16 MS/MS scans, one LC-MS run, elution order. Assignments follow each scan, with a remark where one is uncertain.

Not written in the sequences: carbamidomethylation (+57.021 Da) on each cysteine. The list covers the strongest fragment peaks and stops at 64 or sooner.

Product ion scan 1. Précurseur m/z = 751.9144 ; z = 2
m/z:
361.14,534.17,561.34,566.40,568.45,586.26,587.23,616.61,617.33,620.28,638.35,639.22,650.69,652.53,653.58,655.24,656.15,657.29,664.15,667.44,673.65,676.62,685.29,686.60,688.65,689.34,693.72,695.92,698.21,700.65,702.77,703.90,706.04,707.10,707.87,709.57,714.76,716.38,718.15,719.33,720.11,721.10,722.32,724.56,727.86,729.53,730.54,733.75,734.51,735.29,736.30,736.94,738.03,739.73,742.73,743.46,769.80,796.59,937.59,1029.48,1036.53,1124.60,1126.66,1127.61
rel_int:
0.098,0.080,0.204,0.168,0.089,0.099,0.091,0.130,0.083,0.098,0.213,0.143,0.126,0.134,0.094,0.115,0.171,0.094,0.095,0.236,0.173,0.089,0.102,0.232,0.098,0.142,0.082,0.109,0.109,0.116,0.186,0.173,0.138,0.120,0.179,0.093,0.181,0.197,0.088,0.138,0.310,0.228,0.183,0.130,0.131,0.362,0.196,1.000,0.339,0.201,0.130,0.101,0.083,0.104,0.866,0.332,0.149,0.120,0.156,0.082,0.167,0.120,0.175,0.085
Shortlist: unknown
Neutral mass: 1501.814 Da

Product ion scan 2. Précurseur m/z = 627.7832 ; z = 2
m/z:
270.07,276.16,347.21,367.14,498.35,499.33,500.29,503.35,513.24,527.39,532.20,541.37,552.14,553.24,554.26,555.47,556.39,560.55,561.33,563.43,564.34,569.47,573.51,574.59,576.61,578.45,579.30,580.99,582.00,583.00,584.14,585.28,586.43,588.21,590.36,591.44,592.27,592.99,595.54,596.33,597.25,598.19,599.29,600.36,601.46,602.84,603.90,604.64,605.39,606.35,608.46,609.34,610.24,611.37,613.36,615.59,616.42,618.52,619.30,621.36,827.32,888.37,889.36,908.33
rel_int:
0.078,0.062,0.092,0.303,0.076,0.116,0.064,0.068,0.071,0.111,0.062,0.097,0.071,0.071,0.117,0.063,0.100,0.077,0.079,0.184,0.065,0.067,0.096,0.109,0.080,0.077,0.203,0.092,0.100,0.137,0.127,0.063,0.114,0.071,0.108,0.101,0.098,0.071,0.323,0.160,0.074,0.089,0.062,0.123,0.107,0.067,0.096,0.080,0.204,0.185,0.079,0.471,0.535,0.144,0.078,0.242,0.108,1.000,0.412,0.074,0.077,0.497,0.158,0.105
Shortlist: unassigned
Neutral mass: 1253.552 Da

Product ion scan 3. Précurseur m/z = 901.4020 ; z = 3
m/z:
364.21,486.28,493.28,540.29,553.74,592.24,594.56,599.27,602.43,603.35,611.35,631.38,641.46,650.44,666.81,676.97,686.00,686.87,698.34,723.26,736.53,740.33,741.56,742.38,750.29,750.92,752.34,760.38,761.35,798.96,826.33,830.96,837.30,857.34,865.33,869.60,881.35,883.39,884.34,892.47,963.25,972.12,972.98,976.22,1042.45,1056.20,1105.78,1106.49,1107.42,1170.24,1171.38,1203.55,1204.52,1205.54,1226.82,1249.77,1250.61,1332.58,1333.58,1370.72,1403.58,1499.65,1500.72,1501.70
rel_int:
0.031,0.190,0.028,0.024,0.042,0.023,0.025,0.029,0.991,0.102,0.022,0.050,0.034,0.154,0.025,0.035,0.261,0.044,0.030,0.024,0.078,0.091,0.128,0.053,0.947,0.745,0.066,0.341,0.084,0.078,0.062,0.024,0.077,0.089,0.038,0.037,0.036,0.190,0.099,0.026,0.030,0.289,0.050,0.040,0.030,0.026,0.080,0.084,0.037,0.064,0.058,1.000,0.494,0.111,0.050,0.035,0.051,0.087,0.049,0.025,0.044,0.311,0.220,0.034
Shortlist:
* HLATHAEPGQEQAEPPQECVECGK - 99%
Error: -0.7 ppm; Neutral mass: 2701.184 Da
Fragment ions:
364.21	y3
493.28	y4
553.74	y9(2+)
592.24	y5
602.43	y10(2+)
631.38	b6
650.44	b12(2+)
666.81	y11(2+)
686.00	b13(2+)
741.56	b14-18(2+)
750.29	b14(2+)
752.34	y6
760.38	b7
761.35	b7 M+1
798.96	b15(2+)
830.96	y14(2+)
857.34	b8
881.35	y7
972.12	y17(2+)
1042.45	b10
1056.20	b19(2+)
1106.49	y9
1107.42	y9 M+1
1170.24	b21(2+)
1203.55	y10
1204.52	y10 M+1
1332.58	y11
1333.58	y11 M+1
1370.72	b13
1403.58	y12
1499.65	b14
1500.72	b14 M+1

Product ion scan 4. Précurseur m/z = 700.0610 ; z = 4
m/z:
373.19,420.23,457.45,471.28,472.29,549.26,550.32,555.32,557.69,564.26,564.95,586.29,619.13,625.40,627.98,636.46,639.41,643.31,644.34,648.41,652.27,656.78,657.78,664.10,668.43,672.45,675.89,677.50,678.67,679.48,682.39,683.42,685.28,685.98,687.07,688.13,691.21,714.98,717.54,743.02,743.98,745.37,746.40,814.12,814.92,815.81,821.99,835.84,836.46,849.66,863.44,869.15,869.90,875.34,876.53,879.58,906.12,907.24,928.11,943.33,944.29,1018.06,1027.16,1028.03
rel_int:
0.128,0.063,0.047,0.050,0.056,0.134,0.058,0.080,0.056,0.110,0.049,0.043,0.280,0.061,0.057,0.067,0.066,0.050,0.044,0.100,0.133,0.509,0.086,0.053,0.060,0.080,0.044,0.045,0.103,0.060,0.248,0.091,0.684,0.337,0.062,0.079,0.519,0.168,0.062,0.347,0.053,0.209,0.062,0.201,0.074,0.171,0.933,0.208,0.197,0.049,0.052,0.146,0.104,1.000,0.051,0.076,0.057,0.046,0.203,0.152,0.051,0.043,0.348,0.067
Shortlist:
* SSCPVHDCPSWDPERLEPVETGSR - 99%
Error: -3.0 ppm; Neutral mass: 2796.215 Da
Fragment ions:
373.19	y7(2+)
420.23	y4
549.26	y5
550.32	y5 M+1
564.26	b10(2+)
619.13	y16(3+)
648.41	y6
668.43	b6
672.45	y17(3+)
685.28	y12(2+) or b17(3+)
714.98	b12(2+)
743.02	y13(2+)
745.37	y7
746.40	y7 M+1
821.99	y21(3+)
835.84	y14(2+)
875.34	y22(3+) or b23(3+)
879.58	y15(2+)
928.11	y16(2+)
943.33	b8
944.29	b8 M+1
1027.16	b17(2+)

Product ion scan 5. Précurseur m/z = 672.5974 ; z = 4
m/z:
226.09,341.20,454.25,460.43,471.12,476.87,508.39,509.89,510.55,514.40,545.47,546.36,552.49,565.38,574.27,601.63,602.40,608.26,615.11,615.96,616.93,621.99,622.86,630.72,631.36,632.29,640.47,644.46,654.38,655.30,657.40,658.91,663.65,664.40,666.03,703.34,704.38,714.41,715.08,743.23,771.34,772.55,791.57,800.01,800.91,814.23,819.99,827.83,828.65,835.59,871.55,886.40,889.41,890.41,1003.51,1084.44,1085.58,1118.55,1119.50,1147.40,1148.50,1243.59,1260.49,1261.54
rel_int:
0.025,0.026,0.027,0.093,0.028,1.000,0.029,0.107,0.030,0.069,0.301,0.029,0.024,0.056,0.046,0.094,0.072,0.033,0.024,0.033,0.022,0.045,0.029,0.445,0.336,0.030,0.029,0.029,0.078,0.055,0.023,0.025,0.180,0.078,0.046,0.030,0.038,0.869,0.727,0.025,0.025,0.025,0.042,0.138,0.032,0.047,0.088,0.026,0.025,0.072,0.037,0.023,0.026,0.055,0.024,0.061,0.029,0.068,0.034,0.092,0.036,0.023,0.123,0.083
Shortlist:
* MVAADNQDTSNLPQLAVPAPRVSHR - 99%
Error: -0.2 ppm; Neutral mass: 2686.360 Da
Fragment ions:
460.43	y8(2+)
476.87	y13(3+)
509.89	y9(2+)
545.47	y10(2+)
601.63	y11(2+)
630.72	b12(2+)
654.38	y5
666.03	y12(2+)
714.41	y13(2+)
800.01	b15(2+)
819.99	y23(3+)
835.59	b16(2+)
871.55	y16(2+)
1147.40	b11
1148.50	b11 M+1
1260.49	b12
1261.54	b12 M+1

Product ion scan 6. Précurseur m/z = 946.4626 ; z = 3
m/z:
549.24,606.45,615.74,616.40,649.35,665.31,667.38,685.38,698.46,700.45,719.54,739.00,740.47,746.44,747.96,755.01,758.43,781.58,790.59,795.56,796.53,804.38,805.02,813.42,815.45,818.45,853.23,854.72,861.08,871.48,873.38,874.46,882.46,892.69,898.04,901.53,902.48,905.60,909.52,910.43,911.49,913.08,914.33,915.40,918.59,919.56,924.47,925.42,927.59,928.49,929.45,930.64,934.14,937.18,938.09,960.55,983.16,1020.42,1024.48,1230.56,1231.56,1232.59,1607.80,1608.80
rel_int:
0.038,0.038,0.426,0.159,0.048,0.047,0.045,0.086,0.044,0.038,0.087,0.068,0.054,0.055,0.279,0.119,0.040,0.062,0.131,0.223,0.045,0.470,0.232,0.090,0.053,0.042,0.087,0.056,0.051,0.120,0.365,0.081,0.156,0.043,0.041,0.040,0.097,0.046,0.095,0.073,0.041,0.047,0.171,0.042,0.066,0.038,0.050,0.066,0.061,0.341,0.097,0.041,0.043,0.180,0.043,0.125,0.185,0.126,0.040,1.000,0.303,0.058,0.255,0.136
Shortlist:
* HIQQVALGISENM[Oxidation]AVPLM[Oxidation]PDQQEEK - 90%
Error: -2.7 ppm; Neutral mass: 2836.366 Da
Fragment ions:
606.45	b5
615.74	y10(2+)
649.35	a6
665.31	y11(2+)
719.54	b13(2+)
755.01	b14(2+)
790.59	b7
795.56	b15-18(2+)
804.38	b15(2+)
853.23	b16(2+)
873.38	y7
874.46	y7 M+1
909.52	b17(2+)
960.55	b9
983.16	b18(2+)
1020.42	y8
1024.48	y18(2+)
1230.56	y10
1231.56	y10 M+1
1607.80	b15
1608.80	b15 M+1

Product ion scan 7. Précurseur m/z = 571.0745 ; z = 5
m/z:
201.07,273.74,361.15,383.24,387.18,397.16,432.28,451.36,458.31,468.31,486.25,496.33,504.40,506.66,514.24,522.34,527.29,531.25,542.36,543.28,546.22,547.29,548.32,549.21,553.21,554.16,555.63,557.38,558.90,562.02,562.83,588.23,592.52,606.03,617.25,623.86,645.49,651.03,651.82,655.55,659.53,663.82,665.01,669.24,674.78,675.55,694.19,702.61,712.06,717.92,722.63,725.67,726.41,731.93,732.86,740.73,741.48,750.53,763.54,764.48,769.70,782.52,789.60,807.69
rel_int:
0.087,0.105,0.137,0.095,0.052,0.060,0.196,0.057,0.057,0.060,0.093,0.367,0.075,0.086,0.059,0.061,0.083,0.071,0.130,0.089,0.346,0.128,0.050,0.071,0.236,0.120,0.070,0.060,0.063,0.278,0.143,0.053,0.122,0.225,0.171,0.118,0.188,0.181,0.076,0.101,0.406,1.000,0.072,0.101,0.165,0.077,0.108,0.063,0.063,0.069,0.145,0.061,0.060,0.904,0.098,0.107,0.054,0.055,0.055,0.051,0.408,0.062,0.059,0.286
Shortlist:
* AEWVTNEAGFSHSHQHGFGLLNAWR - 99%
Error: -0.5 ppm; Neutral mass: 2850.336 Da
Fragment ions:
201.07	b2
273.74	y4(2+)
361.15	y2
387.18	b3
432.28	y3
468.31	b4-18
486.25	b4
546.22	y4
547.29	y4 M+1
659.53	y5
694.19	b19(3+)
731.93	b20(3+)
769.70	b21(3+)
807.69	b22(3+)

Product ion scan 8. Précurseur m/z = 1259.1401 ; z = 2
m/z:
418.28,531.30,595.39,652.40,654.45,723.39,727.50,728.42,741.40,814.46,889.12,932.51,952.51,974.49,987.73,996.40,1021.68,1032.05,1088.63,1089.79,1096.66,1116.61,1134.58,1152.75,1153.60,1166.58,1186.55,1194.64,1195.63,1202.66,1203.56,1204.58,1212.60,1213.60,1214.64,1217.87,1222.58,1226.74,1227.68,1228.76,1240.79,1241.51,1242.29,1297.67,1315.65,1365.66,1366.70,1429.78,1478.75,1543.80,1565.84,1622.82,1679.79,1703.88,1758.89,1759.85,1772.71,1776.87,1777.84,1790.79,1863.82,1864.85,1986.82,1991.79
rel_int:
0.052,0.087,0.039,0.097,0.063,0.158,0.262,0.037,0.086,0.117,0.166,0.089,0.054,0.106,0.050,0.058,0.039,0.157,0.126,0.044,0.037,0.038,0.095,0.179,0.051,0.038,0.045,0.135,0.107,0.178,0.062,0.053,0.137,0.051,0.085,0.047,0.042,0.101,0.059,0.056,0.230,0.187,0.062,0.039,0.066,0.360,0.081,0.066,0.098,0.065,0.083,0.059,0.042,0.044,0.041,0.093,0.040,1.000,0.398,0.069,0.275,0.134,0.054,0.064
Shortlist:
* VLLEAGASPGGSIYNNCSPVLTAAR - 99%
Error: -1.5 ppm; Neutral mass: 2516.266 Da
Fragment ions:
418.28	y4
531.30	y5
654.45	b7
723.39	b8-18
727.50	y7
728.42	y7 M+1
741.40	b8
814.46	y8
889.12	y17(2+)
932.51	y18(2+)
952.51	b11
974.49	y9
996.40	y20(2+)
1021.68	b12-18
1032.05	y21(2+)
1088.63	y10
1089.79	y10 M+1
1096.66	y22(2+)
1134.58	b13-18
1152.75	b13
1153.60	b13 M+1
1202.66	y11
1203.56	y11 M+1
1297.67	b14-18
1315.65	b14
1365.66	y12
1366.70	y12 M+1
1429.78	b15
1478.75	y13
1543.80	b16
1565.84	y14
1622.82	y15
1679.79	y16
1703.88	b17
1758.89	y17-18
1759.85	y17-17
1772.71	b18-18
1776.87	y17
1777.84	y17 M+1
1790.79	b18
1863.82	y18
1864.85	y18 M+1
1986.82	b20

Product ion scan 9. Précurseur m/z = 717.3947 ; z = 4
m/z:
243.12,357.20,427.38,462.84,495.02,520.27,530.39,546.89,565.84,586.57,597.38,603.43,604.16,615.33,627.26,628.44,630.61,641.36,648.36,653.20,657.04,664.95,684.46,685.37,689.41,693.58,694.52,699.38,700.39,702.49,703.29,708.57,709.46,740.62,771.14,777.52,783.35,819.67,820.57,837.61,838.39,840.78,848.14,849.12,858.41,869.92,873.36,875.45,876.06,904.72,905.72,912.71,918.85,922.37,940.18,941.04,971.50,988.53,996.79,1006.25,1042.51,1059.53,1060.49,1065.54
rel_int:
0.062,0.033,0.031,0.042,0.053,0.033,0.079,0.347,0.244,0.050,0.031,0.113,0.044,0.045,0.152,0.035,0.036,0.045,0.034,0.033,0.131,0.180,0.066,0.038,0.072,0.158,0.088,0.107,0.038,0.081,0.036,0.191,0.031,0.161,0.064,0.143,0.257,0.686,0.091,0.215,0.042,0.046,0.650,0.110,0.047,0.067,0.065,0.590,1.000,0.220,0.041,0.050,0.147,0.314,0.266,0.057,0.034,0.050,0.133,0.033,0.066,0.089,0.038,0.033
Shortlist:
* LENYQNLLALGPPLHKPDVISHLER - 99%
Error: -0.1 ppm; Neutral mass: 2865.550 Da
Fragment ions:
243.12	b2
357.20	b3
520.27	b4
546.89	y14(3+)
565.84	y15(3+)
603.43	y16(3+)
627.26	y17(3+)
641.36	y5
648.36	b5
664.95	y18(3+)
702.49	y19(3+)
740.62	y20(3+)
771.14	y13(2+)
783.35	y21(3+)
819.67	y14(2+)
837.61	b15(2+) or y22(3+)
848.14	y15(2+)
858.41	b7-17
875.45	b7
904.72	y16(2+)
918.85	y24(3+)
940.18	y17(2+)
971.50	b8-17
988.53	b8
996.79	y18(2+)
1042.51	b9-17
1059.53	b9
1060.49	b9 M+1
1065.54	y9

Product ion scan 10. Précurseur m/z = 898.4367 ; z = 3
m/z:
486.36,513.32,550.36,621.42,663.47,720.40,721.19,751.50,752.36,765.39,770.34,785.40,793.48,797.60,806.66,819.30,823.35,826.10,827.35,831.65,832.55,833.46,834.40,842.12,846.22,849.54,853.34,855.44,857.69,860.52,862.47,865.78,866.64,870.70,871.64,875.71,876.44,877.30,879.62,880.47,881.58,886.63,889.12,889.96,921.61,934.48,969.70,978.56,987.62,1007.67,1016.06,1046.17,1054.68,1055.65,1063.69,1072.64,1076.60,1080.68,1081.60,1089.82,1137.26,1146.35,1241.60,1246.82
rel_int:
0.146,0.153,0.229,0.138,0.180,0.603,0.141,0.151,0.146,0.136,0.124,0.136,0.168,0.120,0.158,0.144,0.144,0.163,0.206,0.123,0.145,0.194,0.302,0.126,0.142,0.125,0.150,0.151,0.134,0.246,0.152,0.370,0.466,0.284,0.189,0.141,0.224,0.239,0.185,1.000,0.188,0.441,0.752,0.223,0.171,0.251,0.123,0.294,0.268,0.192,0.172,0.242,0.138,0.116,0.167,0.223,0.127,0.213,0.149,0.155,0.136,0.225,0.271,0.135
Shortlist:
* LDYVEEHQNLSTNSETLGIEVFR - 90%
Error: -3.6 ppm; Neutral mass: 2692.288 Da
Fragment ions:
550.36	y4
621.42	b10(2+)
663.47	y5
720.40	y6
833.46	y7
880.47	b15(2+)
934.48	y8
987.62	b17(2+)
1016.06	b18(2+)
1063.69	y9 or b19-18(2+)
1072.64	b19(2+)
1137.26	b20(2+)
1241.60	b10

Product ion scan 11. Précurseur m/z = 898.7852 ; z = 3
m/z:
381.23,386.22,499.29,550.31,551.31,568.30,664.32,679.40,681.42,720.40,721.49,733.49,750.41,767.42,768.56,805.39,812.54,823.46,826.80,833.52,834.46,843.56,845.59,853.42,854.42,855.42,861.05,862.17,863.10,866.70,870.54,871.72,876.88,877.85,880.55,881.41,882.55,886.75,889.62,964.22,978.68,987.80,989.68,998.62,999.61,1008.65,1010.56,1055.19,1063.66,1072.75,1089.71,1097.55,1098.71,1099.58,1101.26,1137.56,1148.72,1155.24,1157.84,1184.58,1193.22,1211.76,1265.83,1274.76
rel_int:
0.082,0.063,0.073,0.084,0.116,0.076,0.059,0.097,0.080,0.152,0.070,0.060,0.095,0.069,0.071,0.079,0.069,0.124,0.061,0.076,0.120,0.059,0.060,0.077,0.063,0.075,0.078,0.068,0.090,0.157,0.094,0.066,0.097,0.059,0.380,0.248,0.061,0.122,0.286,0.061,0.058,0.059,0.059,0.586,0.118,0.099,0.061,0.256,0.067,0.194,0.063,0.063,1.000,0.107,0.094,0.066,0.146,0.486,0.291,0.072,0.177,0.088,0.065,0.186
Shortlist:
* SANLISIPIYHATESSEMAQGLAYK - 99%
Error: -1.2 ppm; Neutral mass: 2693.334 Da
Fragment ions:
381.23	y3
386.22	b4
499.29	b5
551.31	y5
568.30	b6-18
679.40	y6
681.42	b7-18
733.49	y7-17
750.41	y7
881.41	y8
882.55	y8 M+1
998.62	y18(2+)
1008.65	b19(2+)
1010.56	y9
1055.19	y19(2+)
1072.75	b20(2+) or b10
1097.55	y10
1098.71	y20(2+)
1101.26	b21(2+)
1148.72	b22-18(2+)
1155.24	y21(2+)
1157.84	b22(2+)
1184.58	y11
1193.22	b23(2+)
1211.76	y22(2+)
1274.76	b24(2+)

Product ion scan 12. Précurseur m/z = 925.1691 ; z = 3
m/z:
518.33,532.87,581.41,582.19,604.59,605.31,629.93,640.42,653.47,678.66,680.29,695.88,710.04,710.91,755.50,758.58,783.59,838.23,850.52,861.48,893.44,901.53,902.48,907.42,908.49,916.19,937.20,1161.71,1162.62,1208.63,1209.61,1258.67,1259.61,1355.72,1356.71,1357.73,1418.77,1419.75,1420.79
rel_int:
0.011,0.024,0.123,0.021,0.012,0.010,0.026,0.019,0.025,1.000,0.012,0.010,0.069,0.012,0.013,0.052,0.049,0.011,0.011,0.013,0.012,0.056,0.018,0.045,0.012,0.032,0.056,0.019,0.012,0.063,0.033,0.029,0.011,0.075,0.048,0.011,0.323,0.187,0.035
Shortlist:
* SLNERAETPPLPIPPPPPDIQPLER - 90%
Error: +1.6 ppm; Neutral mass: 2772.485 Da
Fragment ions:
532.87	y9(2+)
581.41	y10(2+)
629.93	y11(2+)
678.66	y12(2+)
710.04	b13(2+)
758.58	b14(2+)
783.59	y14(2+)
901.53	b8
902.48	b8 M+1
937.20	y17(2+)
1208.63	b11
1209.61	b11 M+1
1258.67	y11
1259.61	y11 M+1
1355.72	y12
1356.71	y12 M+1
1418.77	b13
1419.75	b13 M+1

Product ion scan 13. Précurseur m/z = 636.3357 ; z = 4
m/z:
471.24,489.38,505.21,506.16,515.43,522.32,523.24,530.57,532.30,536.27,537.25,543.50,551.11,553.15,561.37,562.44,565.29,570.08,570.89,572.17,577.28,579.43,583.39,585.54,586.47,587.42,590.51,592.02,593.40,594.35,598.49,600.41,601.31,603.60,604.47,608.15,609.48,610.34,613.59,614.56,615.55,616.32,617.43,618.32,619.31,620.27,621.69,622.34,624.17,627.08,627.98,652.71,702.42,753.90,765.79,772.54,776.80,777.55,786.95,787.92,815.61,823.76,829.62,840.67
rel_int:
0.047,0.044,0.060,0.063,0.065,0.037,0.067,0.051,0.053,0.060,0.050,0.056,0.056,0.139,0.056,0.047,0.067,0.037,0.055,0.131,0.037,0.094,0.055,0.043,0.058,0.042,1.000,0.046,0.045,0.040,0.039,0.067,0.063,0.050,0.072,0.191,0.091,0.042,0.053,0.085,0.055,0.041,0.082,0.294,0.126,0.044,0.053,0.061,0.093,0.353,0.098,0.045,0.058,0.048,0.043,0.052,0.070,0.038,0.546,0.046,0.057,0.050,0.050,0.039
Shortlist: unassigned
Neutral mass: 2541.314 Da

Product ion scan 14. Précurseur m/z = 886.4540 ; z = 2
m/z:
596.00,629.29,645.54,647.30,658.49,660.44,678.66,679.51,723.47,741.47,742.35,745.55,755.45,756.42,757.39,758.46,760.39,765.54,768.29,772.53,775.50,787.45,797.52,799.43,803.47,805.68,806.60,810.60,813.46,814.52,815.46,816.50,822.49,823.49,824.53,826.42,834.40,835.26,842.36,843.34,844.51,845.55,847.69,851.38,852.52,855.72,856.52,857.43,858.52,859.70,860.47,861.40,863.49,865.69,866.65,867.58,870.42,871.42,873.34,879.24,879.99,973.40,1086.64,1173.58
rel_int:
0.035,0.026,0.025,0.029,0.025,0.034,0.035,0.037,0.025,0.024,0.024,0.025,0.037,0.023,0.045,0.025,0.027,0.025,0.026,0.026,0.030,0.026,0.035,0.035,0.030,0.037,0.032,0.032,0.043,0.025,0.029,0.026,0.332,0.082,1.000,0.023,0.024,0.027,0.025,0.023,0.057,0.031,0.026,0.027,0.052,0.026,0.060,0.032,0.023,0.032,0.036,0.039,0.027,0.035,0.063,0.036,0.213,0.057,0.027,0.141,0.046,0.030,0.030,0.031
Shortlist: unassigned
Neutral mass: 1770.893 Da

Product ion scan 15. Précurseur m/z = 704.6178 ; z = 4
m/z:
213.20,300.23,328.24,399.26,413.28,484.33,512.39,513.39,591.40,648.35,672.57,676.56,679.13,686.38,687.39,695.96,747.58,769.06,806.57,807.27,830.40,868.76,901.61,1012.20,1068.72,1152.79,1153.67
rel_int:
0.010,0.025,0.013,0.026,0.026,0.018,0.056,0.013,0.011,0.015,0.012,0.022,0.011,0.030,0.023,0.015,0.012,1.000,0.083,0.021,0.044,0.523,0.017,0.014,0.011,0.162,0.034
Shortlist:
* LVDAIPALADELVM[Oxidation]EHGNLMEHLLR - 65%
* LVDAIPALADELVMEHGNLM[Oxidation]EHLLR - 25%
Too few site-determining ions to place the modification firmly.
Neutral mass: 2814.442 Da
Fragment ions, taking the likeliest candidate:
213.20	b2
300.23	a3
328.24	b3
399.26	b4
512.39	b5
513.39	b5 M+1
769.06	y20(3+)
806.57	y21(3+)
830.40	y22(3+)
868.76	y23(3+)
1152.79	y20(2+)

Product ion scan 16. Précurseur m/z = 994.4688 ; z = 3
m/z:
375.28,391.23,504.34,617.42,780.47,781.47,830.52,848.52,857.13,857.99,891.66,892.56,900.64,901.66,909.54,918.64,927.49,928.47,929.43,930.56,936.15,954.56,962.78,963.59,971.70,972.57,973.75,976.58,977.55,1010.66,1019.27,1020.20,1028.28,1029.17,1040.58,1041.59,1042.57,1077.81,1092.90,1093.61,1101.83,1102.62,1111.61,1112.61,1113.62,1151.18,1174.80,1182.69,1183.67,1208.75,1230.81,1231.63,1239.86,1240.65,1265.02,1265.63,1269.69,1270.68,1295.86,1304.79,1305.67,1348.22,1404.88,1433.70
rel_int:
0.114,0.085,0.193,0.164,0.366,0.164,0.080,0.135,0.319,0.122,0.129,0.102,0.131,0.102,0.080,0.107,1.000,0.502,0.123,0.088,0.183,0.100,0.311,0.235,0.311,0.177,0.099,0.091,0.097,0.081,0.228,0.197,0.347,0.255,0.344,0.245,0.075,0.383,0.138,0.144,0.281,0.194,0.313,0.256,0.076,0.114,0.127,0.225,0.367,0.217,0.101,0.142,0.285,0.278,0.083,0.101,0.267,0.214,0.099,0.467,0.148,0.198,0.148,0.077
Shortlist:
* GSLCQSHQTYCLNYSAAIFYLESLR - 99%
Error: -0.1 ppm; Neutral mass: 2980.385 Da
Fragment ions:
375.28	y3
504.34	y4
617.42	y5
780.47	y6
781.47	y6 M+1
830.52	y14(2+)
857.13	b14(2+)
900.64	b15(2+)
909.54	y7-18
927.49	y7
928.47	y7 M+1
936.15	b16(2+)
971.70	b17(2+)
1028.28	b18(2+)
1040.58	y8
1041.59	y8 M+1
1093.61	y9-18
1101.83	b19(2+)
1111.61	y9
1112.61	y9 M+1
1182.69	y10
1230.81	b21-18(2+)
1239.86	b21(2+)
1269.69	y11
1270.68	y11 M+1

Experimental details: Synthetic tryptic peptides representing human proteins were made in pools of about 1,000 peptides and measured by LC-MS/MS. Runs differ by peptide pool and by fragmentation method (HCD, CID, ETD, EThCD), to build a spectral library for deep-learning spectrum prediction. Measured on Orbitrap Fusion ETD (CID). Expect fragment mass errors of up to 0.5 m/z. Material: synthetic peptides.